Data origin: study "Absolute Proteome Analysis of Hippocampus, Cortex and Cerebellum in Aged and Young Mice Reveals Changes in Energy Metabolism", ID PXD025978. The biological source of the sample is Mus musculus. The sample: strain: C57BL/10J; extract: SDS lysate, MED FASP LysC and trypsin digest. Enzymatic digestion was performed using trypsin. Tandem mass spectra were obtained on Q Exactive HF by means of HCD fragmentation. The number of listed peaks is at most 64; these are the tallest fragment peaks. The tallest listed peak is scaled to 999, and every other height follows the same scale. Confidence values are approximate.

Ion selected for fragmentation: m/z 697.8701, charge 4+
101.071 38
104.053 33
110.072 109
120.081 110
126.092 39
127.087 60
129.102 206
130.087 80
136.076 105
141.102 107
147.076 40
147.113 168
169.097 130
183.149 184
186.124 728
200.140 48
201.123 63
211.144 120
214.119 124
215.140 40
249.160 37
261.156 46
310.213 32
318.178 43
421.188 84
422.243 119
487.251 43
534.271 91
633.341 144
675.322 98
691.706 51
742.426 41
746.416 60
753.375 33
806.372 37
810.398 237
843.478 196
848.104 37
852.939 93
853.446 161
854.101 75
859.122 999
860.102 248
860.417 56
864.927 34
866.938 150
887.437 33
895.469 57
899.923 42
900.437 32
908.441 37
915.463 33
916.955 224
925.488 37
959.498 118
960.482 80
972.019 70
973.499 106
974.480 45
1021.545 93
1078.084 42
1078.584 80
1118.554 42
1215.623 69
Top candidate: NVPNWHRDLVRVCENIPIVLCGNK
Match confidence: 0.90
Close rivals: none
Modifications: none
Monoisotopic mass: 2787.4425 Da
Mass error: +3.2 ppm
Neutral mass: 2787.451 Da
Residues whose order the peaks leave open: N1-V2, P3-N15, P17-I18
Fragment assignments: 859.122 -> y22+++, 186.124 -> a2+, 916.955 -> b15++, 129.102 -> y1-H2O+, 843.478 -> y8+, 183.149 -> int(IP-CO), 147.113 -> y1+, 633.341 -> y6+, 214.119 -> b2+, 211.144 -> int(IP), 422.243 -> y8++, 110.072 -> imm(H), 973.499 -> b16++, 534.271 -> y5+, 421.188 -> y4+, 130.087 -> y1-NH3+, 261.156 -> y2+, 318.178 -> y3+, 806.372 -> int(PNWHRD), 908.441 -> b15-NH3++, 887.437 -> b7-NH3+, 310.213 -> int(PIV)